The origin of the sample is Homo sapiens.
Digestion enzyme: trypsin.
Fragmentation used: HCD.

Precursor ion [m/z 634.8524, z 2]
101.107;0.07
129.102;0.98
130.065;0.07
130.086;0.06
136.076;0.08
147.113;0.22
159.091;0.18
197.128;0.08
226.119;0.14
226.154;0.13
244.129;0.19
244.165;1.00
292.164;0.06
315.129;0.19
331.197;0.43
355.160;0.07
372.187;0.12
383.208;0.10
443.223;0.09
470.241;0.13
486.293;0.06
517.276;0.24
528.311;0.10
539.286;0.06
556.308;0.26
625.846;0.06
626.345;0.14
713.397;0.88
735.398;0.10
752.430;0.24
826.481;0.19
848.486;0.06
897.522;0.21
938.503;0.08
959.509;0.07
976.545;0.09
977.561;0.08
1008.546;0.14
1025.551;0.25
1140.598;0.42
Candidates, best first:
#1 KDQALPVWSPK, near certain
Formula: C59H93N15O16
Matched intensity: 90%
Bond coverage: 9 of 10
Species: Homo sapiens
Observed mass: 1267.690 Da
Fragment assignments: a1 = 101.11, y1-H2O = 129.10, y1-NH3 = 130.09, y1 = 147.11, W immonium = 159.09, internal-PV = 197.13, b2-H2O = 226.12, y2-H2O = 226.15, b2 = 244.13, y2 = 244.17, internal-DQA = 315.13, y3 = 331.20, b3-NH3 = 355.16, b3 = 372.19, internal-PVW = 383.21, b4 = 443.22, internal-PVWS = 470.24, y4 = 517.28, a5 = 528.31, b5-NH3 = 539.29, b5 = 556.31, precursor-H2O^2+ = 625.85, precursor-NH3^2+ = 626.35, y6 = 713.40, b7-NH3 = 735.40, b7 = 752.43, y7 = 826.48, y8 = 897.52, b8 = 938.50, y9-NH3 = 1008.55, y10 = 1140.60